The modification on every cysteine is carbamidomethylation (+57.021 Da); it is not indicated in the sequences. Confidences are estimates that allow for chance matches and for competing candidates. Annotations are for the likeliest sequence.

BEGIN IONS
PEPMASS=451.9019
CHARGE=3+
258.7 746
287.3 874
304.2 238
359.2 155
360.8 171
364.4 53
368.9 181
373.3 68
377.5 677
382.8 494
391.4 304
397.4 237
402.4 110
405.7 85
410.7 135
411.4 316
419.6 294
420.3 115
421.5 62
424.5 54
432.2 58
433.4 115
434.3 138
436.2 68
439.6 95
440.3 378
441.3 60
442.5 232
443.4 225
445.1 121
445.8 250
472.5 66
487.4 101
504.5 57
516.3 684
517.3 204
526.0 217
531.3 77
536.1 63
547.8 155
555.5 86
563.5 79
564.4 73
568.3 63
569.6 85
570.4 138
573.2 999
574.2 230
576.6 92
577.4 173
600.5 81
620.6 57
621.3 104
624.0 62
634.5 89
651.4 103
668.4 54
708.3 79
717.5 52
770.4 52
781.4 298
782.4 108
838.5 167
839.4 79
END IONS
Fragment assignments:
  304.2 y2
  516.3 y4
  258.7 y4++
  573.2 y5
  360.8 y6++
  364.4 b3
  577.4 b5
  634.5 b6
  781.4 b7
  391.4 b7++
  838.5 b8
  526.0 b10++
  517.3 y4 13C
  574.2 y5 13C
  782.4 b7 13C
  839.4 b8 13C
Match: ILHVNGFGPDER
Conf.: almost certain
Close rivals: none
Molecular formula: C60H92N18O18
Precursor error: +0.1 ppm
Intensity explained: 39%
Observed mass: 1352.684 Da

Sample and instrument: The biological material was derived from Magallana gigas. The sample: material: gill mitochondria; extract: phosphoprotein-enriched mitochondrial proteins. The protease used was trypsin. Low-resolution MS/MS; allow 0.5 m/z on fragment masses.